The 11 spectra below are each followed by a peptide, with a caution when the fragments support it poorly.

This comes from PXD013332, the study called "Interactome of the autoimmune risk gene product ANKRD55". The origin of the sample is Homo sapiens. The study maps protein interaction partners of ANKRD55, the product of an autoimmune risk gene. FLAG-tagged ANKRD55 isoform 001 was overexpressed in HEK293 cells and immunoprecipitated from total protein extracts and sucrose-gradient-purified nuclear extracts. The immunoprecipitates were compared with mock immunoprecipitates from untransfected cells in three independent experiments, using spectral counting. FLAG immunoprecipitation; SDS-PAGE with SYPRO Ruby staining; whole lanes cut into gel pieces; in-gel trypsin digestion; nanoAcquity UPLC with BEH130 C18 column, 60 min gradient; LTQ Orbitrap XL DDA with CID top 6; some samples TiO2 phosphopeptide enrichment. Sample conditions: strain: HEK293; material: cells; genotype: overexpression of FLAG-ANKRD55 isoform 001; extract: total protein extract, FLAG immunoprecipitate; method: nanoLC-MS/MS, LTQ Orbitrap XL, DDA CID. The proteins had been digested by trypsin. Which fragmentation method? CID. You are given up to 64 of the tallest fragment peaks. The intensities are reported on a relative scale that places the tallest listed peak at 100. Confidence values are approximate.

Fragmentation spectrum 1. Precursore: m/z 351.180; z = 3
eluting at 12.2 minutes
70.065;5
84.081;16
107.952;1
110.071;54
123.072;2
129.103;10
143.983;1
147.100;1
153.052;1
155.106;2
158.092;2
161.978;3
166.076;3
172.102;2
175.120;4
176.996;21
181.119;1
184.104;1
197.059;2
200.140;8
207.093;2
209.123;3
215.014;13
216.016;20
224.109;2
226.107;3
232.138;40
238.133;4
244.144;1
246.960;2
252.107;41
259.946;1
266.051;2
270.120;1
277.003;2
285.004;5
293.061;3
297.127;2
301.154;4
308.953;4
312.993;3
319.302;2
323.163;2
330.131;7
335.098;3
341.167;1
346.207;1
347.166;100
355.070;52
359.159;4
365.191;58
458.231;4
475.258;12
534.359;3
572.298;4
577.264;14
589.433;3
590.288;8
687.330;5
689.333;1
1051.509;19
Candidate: HNIPDKN(deam)GR (almost certain, 99%)
Share of listed intensity explained: 61%
Protein: Ankyrin repeat domain-containing protein 55 (ANKRD55, Q3KP44)
Species: Homo sapiens
Order not shown by the fragments: H1-N2
Peak labels:
m/z 70.065: imm. P
m/z 84.081: imm. K-NH3
m/z 110.071: imm. H
m/z 158.092: y1-NH3
m/z 175.120: y1
m/z 224.109: a2
m/z 232.138: y2
m/z 238.133: y4²⁺
m/z 252.107: b2
m/z 347.166: y3
m/z 365.191: b3
m/z 458.231: y4-NH3
m/z 475.258: y4
m/z 577.264: b5
m/z 590.288: y5
m/z 687.330: y6

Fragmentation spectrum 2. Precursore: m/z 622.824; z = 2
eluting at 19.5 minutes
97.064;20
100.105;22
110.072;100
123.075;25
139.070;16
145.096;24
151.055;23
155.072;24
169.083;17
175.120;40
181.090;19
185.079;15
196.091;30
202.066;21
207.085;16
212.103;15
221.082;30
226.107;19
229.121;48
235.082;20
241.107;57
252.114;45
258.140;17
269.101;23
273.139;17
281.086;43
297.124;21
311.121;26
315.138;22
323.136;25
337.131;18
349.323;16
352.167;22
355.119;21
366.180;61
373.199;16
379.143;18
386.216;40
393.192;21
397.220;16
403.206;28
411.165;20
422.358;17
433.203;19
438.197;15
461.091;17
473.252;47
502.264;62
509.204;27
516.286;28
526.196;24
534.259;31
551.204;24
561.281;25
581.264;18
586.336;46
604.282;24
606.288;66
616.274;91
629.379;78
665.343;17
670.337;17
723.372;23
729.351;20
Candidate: RSEQDLLNNR (about even, 40%) or other (about even, 60%)
Peak labels:
m/z 175.120: y1
m/z 403.206: y3
m/z 516.286: y4
m/z 616.274: b5
m/z 629.379: y5
m/z 729.351: b6

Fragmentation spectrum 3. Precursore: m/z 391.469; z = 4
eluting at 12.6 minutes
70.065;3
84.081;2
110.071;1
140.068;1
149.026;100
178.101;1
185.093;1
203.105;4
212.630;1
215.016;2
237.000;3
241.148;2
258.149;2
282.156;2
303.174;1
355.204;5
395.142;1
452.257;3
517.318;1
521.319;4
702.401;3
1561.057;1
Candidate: PTRPPPSQSSRPQK (about even, 45%) or other (about even, 55%)
Peak labels:
m/z 70.065: imm. P
m/z 84.081: imm. K-NH3
m/z 178.101: y3-NH3²⁺
m/z 258.149: y2-NH3
m/z 355.204: b3
m/z 452.257: b4
m/z 702.401: y6

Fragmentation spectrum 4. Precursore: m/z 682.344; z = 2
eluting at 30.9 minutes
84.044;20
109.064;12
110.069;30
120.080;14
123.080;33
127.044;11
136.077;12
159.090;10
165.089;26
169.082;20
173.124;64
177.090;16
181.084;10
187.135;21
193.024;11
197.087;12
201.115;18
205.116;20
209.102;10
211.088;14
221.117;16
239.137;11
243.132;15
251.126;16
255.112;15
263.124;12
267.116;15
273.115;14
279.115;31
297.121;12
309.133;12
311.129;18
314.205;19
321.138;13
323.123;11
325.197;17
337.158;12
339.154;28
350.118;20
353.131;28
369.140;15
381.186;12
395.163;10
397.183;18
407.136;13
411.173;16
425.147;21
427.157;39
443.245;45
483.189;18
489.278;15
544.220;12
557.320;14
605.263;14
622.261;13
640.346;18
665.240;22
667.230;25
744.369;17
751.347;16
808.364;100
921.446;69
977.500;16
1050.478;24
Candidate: SLLELGM(ox)DSNLR (more likely than not, 70%) or other (less likely, 30%)
Peak labels:
m/z 84.044: imm. E-H2O
m/z 314.205: b3
m/z 443.245: b4
m/z 489.278: y4
m/z 744.369: y7-CH4SO
m/z 751.347: y6
m/z 808.364: y7
m/z 921.446: y8
m/z 1050.478: y9

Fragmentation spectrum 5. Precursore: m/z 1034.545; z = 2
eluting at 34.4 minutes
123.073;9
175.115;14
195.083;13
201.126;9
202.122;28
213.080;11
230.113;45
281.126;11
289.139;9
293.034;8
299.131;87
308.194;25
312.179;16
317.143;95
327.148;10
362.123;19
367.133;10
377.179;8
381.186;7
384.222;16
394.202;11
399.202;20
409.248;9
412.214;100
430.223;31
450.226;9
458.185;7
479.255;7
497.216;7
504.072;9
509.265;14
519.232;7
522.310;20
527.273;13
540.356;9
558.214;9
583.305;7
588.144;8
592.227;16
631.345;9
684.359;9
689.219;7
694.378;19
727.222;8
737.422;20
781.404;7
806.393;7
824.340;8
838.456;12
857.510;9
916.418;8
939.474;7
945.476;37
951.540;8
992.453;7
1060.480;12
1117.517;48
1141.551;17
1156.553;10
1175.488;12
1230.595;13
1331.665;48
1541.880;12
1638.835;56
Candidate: TQSLPPITLGN(deam)NFLTASHR (almost certain, 98%)
Share of listed intensity explained: 64%
Protein: Ankyrin repeat domain-containing protein 55 (ANKRD55, Q3KP44)
Species: Homo sapiens
Order not shown by the fragments: T1-Q2, P6-I7, G10-N11, N12-F13, L14-A16
Peak labels:
m/z 175.115: y1
m/z 202.122: a2
m/z 213.080: b2-NH3
m/z 230.113: b2
m/z 299.131: b3-H2O
m/z 308.194: internal LPP
m/z 312.179: y2
m/z 317.143: b3
m/z 399.202: y3
m/z 412.214: b4-H2O
m/z 430.223: b4
m/z 509.265: b5-H2O
m/z 527.273: b5
m/z 684.359: y6
m/z 737.422: b7
m/z 838.456: b8
m/z 945.476: y8
m/z 951.540: b9
m/z 1117.517: y10
m/z 1230.595: y11
m/z 1331.665: y12
m/z 1638.835: y15

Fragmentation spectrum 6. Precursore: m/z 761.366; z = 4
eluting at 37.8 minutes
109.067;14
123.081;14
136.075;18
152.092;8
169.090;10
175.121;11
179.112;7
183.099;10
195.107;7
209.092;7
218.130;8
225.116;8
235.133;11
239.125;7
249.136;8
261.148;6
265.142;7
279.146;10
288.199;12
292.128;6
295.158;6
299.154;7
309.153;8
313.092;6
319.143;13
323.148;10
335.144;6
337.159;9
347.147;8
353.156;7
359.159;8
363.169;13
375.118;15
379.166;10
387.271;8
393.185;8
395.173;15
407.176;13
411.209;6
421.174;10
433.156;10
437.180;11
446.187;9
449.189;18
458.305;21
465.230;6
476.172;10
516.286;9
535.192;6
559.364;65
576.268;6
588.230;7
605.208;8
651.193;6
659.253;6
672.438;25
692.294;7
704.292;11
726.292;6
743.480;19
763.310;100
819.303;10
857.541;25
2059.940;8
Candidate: GDSSEEVDLTM(ox)VYQAASN(deam)GDVNALTAVIR (about even, 40%) or GDSSEEVDLTM(ox)VYQAASNGDVNALTAVIR as its M+1 isotope (about even, 40%) or GDSSEEVDLTM(ox)VYQAASNGDVN(deam)ALTAVIR (less likely, 5%) or other (less likely, 15%)
Protein: Ankyrin repeat domain-containing protein 55 (ANKRD55, Q3KP44)
Species: Homo sapiens
Peak labels for the first candidate:
m/z 136.075: imm. Y
m/z 175.121: y1
m/z 288.199: y2
m/z 363.169: internal YQA
m/z 375.118: internal SN(deam)GD
m/z 387.271: y3
m/z 433.156: internal SSEE
m/z 458.305: y4
m/z 559.364: y5
m/z 605.208: b6
m/z 672.438: y6
m/z 743.480: y7
m/z 819.303: b8

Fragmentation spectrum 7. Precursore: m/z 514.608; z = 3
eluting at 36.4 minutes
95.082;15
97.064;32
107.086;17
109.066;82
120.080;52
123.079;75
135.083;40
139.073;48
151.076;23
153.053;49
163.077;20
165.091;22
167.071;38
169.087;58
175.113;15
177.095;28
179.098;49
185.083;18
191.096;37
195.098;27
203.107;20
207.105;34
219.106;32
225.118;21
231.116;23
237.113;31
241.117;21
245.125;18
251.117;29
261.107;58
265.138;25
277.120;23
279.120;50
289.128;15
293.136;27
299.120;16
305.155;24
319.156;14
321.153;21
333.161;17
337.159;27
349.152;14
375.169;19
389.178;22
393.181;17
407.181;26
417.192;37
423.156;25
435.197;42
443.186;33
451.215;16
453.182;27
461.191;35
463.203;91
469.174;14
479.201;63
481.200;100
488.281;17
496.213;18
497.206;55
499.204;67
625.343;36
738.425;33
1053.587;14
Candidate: AAAAGFSDIIHELAR (more likely than not, 75%) or other (less likely, 25%)
Peak labels:
m/z 120.080: imm. F
m/z 488.281: y4
m/z 625.343: y5
m/z 738.425: y6
m/z 1053.587: y9

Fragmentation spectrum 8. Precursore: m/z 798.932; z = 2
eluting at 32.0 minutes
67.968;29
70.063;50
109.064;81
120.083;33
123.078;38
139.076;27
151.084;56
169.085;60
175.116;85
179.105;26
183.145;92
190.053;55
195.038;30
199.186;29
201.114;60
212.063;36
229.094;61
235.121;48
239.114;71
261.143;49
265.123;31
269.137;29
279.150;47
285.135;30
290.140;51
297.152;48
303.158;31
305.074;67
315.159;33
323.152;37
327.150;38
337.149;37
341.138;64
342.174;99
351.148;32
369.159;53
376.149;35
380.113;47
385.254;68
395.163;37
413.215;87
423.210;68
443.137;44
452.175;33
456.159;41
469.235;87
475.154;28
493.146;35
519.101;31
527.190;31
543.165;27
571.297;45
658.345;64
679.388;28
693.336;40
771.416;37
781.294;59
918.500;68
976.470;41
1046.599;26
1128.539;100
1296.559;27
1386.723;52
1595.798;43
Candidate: PLPDQKFLSGEPLR (more likely than not, 80%) or other (less likely, 20%)
Peak labels:
m/z 70.063: imm. P
m/z 120.083: imm. F
m/z 175.116: y1
m/z 385.254: y3
m/z 658.345: y6
m/z 679.388: b6
m/z 918.500: y8
m/z 1046.599: y9
m/z 1386.723: y12

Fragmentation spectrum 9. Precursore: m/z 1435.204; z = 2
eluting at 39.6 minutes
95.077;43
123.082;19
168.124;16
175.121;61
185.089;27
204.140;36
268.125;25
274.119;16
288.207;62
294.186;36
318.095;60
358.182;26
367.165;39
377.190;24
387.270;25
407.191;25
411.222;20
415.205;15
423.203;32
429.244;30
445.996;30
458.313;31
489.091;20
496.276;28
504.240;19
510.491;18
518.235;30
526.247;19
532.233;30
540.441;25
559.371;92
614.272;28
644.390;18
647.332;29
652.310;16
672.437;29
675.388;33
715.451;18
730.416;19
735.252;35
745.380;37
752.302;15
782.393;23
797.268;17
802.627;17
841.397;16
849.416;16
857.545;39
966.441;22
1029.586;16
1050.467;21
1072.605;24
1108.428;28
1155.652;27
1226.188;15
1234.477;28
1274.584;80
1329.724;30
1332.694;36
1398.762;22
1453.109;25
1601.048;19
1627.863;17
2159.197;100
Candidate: SSEEVDLTM(ox)VYQAASNGDVNALTAVIR (more likely than not, 80%) or other (less likely, 20%)
Peak labels:
m/z 175.121: y1
m/z 288.207: y2
m/z 387.270: y3
m/z 458.313: y4
m/z 532.233: b5
m/z 559.371: y5
m/z 672.437: y6
m/z 857.545: y8
m/z 1329.724: y13

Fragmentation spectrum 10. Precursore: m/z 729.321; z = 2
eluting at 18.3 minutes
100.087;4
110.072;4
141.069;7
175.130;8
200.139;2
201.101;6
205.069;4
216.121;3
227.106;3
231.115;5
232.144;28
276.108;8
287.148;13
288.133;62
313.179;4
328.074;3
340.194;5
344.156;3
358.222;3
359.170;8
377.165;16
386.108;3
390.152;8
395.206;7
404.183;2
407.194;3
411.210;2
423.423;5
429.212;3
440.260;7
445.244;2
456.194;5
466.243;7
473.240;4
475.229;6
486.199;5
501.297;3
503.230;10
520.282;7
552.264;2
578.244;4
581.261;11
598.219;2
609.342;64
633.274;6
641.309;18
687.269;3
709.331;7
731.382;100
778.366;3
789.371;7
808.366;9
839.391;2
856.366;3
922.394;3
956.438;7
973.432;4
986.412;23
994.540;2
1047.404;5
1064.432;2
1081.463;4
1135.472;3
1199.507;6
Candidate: M(ox)GANINMQDAYGR as its M+1 isotope (more likely than not, 80%) or other (less likely, 20%)
Peak labels:
m/z 232.144: y2
m/z 395.206: y3
m/z 466.243: y4
m/z 486.199: b5-NH3
m/z 503.230: b5
m/z 709.331: y6

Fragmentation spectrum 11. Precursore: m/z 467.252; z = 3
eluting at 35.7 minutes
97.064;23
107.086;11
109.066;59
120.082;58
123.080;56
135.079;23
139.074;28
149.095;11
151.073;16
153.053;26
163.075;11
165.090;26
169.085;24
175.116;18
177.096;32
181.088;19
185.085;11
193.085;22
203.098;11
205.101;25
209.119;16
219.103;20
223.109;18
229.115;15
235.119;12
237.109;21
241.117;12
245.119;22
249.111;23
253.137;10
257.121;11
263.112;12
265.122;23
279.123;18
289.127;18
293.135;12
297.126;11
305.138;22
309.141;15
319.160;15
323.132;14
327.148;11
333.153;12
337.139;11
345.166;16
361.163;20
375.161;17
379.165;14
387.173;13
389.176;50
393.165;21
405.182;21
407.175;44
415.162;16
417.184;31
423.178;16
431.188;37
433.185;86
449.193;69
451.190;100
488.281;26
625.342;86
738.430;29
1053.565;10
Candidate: AAGFSDIIHELAR (more likely than not, 70%) or other (less likely, 30%)
Peak labels:
m/z 120.082: imm. F
m/z 175.116: y1
m/z 488.281: y4
m/z 625.342: y5
m/z 738.430: y6
m/z 1053.565: y9